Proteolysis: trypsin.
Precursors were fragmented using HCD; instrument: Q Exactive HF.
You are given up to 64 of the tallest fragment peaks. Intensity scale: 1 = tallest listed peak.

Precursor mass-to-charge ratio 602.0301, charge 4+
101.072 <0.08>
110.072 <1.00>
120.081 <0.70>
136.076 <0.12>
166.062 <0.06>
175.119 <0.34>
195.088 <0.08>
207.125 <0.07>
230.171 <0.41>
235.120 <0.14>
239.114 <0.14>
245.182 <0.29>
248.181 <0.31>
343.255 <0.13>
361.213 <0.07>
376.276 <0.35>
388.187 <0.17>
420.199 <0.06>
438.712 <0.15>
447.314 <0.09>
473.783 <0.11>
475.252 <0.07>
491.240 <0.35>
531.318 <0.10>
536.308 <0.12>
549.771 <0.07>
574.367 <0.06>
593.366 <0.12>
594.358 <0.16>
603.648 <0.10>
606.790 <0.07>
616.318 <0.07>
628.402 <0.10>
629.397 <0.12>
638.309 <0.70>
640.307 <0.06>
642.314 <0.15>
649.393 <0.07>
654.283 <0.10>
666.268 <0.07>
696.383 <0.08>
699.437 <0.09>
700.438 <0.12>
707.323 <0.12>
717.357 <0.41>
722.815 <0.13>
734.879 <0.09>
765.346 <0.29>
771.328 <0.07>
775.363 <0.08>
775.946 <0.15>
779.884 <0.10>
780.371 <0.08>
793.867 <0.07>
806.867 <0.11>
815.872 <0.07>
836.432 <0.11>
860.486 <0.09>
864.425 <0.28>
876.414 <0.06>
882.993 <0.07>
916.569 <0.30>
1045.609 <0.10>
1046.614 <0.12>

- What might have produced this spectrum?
  (tmt)-MNQNFPHGGAMDTHFANMR
ID confidence: 99%

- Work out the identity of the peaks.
  101.072 [Imm-Q]; 110.072 [Imm-H]; 120.081 [Imm-F]; 175.119 [y1]; 195.088 [HG internal]; 207.125 [PH-28 internal]; 230.171 [tag ion]; 235.120 [PH internal]; 239.114 [TH internal]; 361.213 [b1]; 388.187 [y6(2+)]; 420.199 [y3]; 438.712 [y7(2+)]; 475.252 [b2]; 491.240 [y4]; 549.771 [b7(2+)]; 606.790 [b9(2+)]; 638.309 [y5]; 642.314 [b10(2+)]; 654.283 [y12(2+)]; 717.357 [b4]; 722.815 [y13(2+)]; 765.346 [b12(2+)]; 775.363 [y6]; 806.867 [b13-18(2+)]; 815.872 [b13(2+)]; 836.432 [a5]; 864.425 [b5]; 876.414 [y7]

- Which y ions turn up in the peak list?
  y1, y3, y4, y5, y6, y7, y12 and y13.